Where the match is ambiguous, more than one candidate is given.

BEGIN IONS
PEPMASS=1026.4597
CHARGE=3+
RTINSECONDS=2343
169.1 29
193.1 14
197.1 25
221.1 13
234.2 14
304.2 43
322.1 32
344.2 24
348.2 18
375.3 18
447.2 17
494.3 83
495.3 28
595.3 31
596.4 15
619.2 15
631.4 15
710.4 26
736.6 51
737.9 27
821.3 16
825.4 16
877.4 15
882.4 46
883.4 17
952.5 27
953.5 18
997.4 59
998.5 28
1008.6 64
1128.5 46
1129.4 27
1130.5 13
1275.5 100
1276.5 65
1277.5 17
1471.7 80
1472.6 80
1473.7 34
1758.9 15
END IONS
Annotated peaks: 234.2 [y2] | 494.3 [y4] | 595.3 [y5] | 710.4 [y6] | 825.4 [y7] | 882.4 [y8] | 997.4 [y9] | 1128.5 [y10] | 1275.5 [y11] | 1471.7 [y13] | 736.6 [y13(2+)] | 1758.9 [y16] | 221.1 [b2] | 322.1 [b3] | 197.1 [b4(2+)] | 304.2 [b3-H2O] | 375.3 [b4-H2O] | 193.1 [a2] | 952.5 [b9-H2O or y17-H2O(2+)] | 495.3 [y4 isotope] | 596.4 [y5 isotope] | 883.4 [y8 isotope] | 998.5 [y9 isotope] | 1129.4 [y10 isotope] | 1276.5 [y11 isotope] | 1472.6 [y13 isotope]
Matches:
#1 GYTAYAETISVYGTEPVFMDGDDTPYSK, 90%
Molecular formula: C138H197N29O49S
Calculated monoisotopic mass: 3076.3536 Da
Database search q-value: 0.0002
Neutral mass: 3076.357 Da

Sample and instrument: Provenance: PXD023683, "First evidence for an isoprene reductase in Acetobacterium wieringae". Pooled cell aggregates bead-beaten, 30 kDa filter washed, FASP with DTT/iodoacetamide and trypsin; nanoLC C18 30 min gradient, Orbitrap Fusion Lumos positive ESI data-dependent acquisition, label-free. Recorded for this sample: organism: enrichment culture (Acetobacterium wieringae and Comamonas sp.); material: cells; medium: H2/bicarbonate minimal medium; treatment: no isoprene; time: 10 days. enzyme=trypsin. Run on Orbitrap Fusion Lumos, fragmented with HCD. Fragments were measured at unit resolution, so match them within 0.5 m/z.